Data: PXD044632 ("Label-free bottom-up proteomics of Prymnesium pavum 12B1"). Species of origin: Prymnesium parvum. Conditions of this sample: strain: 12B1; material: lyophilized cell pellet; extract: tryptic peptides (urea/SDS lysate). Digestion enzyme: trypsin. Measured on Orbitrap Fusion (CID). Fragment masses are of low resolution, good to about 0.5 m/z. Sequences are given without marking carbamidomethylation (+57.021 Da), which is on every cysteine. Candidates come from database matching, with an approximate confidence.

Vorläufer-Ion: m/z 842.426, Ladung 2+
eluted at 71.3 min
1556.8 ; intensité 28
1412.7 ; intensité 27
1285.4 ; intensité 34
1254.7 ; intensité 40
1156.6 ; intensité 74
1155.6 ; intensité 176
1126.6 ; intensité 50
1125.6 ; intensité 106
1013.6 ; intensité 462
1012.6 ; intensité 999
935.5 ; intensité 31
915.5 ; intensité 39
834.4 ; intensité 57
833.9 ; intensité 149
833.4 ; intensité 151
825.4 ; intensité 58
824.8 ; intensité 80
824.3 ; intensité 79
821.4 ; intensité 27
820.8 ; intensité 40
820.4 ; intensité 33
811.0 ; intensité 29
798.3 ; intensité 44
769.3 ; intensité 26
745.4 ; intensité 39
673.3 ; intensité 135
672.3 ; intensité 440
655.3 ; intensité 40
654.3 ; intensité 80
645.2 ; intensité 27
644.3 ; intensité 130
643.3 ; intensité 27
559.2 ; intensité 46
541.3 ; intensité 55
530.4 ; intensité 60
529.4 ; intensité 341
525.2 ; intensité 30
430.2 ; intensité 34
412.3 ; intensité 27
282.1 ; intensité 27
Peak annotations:
529.4 → y5
644.3 → y6 +D
745.4 → y7 +T
915.5 → y9 +GL
1012.6 → y10 +P
1125.6 → y11 +I
1254.7 → y12 +E
430.2 → b4
559.2 → b5 +E
672.3 → b6 +I
769.3 → b7 +P
1155.6 → b11
1412.7 → b14 +GSI
412.3 → b4-H2O
541.3 → b5-H2O
654.3 → b6-H2O
798.3 → a8
833.4 → precursor-H2O^2+
530.4 → y5 iso1
645.2 → y6 iso1
673.3 → b6 iso1
1013.6 → y10 iso1
1126.6 → y11 iso1
1156.6 → b11 iso1
Likeliest peptide: KGDEEIPGLTDGSIPR 0.99
Mods: none | Elemental formula: C71H118N20O27 | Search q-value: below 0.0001 | Protein: 40S ribosomal protein S6 (AB1Y20_010605, A0AB34IP16) | Location: 118-133 | Protein's organism: Prymnesium parvum | Neutral mass: 1682.837 Da | Residues the ladder does not order: K1-E4, G8-L9, G12-I14, P15-R16